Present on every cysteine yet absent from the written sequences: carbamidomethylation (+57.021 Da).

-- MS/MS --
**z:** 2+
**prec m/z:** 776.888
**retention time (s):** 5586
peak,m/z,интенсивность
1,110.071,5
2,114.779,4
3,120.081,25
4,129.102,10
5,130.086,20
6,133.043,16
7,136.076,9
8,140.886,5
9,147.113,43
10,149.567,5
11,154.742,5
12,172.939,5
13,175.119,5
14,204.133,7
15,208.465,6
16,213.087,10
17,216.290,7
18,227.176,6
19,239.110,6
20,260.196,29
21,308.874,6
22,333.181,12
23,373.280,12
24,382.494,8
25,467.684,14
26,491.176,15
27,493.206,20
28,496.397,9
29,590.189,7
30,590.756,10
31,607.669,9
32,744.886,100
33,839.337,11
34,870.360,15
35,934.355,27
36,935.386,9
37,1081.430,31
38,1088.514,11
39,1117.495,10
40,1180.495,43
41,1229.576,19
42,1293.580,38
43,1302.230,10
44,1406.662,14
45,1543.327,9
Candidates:
- [Formyl]-RTEM[Oxidation]ENEFVLIK (confidence 15%)
- RT[Formyl]EM[Oxidation]ENEFVLIK (confidence 10%)
What each peak is (first sequence): 147.113 -> y1, 260.196 -> y2, 373.280 -> y3, 934.355 -> b7, 467.684 -> b7++, 1081.430 -> b8, 1180.495 -> b9, 590.756 -> b9++, 1293.580 -> b10, 1406.662 -> b11, 129.102 -> y1-H2O, 130.086 -> y1-NH3, 870.360 -> b7-CH4SO, 1229.576 -> b10-CH4SO, 744.886 -> prec-CH4SO++, 227.176 -> int. LI, 120.081 -> imm F

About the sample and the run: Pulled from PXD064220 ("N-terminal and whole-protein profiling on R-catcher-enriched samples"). Derived from Homo sapiens. Sample details: material: cell line lysate, R-catcher-enriched proteins; treatment: R-catcher pull-down (N-terminal arginylation binder); extract: whole-protein tryptic digest, high-pH RPLC fractionated; fraction: high-pH fraction 10. Protein cleavage by trypsin. Precursors were fragmented using HCD; instrument: Q Exactive.